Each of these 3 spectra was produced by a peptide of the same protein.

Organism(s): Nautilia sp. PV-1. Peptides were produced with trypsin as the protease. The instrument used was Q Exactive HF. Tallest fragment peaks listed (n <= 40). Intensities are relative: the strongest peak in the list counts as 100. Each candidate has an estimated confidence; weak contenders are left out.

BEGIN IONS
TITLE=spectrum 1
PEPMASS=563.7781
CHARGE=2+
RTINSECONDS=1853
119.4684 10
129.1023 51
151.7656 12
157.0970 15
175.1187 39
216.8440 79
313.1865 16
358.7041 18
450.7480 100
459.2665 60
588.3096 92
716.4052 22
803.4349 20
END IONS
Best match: (-17.03)-QDPSKEGVQR, 99%
Matched peaks: {"175.1187": "y1 +R", "459.2665": "y4 +GVQ", "588.3096": "y5 +E", "716.4052": "y6 +K", "358.7041": "y6²⁺", "803.4349": "y7 +S", "450.7480": "y8²⁺ +P", "129.1023": "GV-CO internal", "157.0970": "GV internal", "313.1865": "PSK internal"}

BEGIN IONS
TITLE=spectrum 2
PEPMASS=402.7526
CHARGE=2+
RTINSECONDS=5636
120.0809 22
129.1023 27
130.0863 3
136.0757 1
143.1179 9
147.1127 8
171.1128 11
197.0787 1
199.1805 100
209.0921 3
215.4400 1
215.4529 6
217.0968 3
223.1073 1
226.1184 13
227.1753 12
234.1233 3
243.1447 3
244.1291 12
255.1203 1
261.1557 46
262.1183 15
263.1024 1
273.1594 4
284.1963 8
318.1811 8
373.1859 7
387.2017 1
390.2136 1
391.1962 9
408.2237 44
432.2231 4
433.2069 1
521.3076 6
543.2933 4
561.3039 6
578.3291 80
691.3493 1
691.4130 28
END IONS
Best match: IIGIFNK, 99%
Matched peaks: {"147.1127": "y1 +K", "261.1557": "y2 +N", "408.2237": "y3 +F", "521.3076": "y4 +I", "578.3291": "y5 +G", "691.4130": "y6 +I", "227.1753": "b2 +II", "284.1963": "b3 +G", "129.1023": "y1-H2O", "130.0863": "y1-NH3", "243.1447": "y2-H2O", "244.1291": "y2-NH3", "390.2136": "y3-H2O", "391.1962": "y3-NH3", "561.3039": "y5-NH3", "199.1805": "a2", "143.1179": "IG-CO internal", "171.1128": "IG internal", "234.1233": "FN-CO internal", "262.1183": "FN internal", "318.1811": "GIF internal", "432.2231": "GIFN internal", "120.0809": "imm. F"}

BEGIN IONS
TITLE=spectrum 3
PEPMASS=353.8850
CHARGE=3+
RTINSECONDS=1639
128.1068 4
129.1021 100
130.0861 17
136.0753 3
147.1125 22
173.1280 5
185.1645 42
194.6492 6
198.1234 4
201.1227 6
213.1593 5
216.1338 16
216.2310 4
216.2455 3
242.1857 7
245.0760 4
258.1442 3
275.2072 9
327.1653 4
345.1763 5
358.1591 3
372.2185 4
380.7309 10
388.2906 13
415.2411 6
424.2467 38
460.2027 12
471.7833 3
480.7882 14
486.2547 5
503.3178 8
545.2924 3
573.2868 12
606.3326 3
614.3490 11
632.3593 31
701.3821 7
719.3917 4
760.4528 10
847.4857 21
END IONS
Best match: VISKEDLKK, 99%
Matched peaks: {"147.1125": "y1 +K", "275.2072": "y2 +K", "388.2906": "y3 +L", "194.6492": "y3²⁺", "503.3178": "y4 +D", "632.3593": "y5 +E", "760.4528": "y6 +K", "380.7309": "y6²⁺", "847.4857": "y7 +S", "424.2467": "y7²⁺", "480.7882": "y8²⁺ +I", "213.1593": "b2 +VI", "129.1021": "y1-H2O", "130.0861": "y1-NH3", "614.3490": "y5-H2O", "372.2185": "y6-NH3²⁺", "415.2411": "y7-H2O²⁺", "471.7833": "y8-H2O²⁺", "185.1645": "a2", "173.1280": "IS-CO internal", "198.1234": "SK-H2O internal", "201.1227": "IS internal", "216.1338": "SK internal", "242.1857": "LK internal", "245.0760": "ED internal", "258.1442": "KE internal", "327.1653": "SKE-H2O internal", "345.1763": "SKE internal", "358.1591": "EDL internal", "460.2027": "SKED internal", "486.2547": "KEDL internal"}

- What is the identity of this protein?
  Heat shock protein HslVU, ATPase subunit HslU (hslU, B9L5M3, Nautilia profundicola).

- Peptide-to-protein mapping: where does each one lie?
  IIGIFNK (199-205), VISKEDLKK (229-237), QDPSKEGVQR (264-273).

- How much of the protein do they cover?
  Residues covered: 26; residues in the protein: 437; coverage: 6%.